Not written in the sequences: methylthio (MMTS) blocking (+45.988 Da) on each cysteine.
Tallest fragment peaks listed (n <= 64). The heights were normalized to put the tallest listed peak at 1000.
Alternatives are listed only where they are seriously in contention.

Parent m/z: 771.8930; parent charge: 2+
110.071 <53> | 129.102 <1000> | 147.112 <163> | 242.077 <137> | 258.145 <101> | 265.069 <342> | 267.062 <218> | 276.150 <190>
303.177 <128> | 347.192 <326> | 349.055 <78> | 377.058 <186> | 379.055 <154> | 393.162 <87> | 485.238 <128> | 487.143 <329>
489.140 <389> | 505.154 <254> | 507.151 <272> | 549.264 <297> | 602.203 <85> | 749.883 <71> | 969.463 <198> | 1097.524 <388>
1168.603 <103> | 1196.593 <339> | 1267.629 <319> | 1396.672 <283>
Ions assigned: none
Candidate sequences: no reliable match
Precursor neutral mass: 1541.771 Da

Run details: Peptides were generated by digestion with trypsin. The mass spectrometer was LTQ Orbitrap Elite.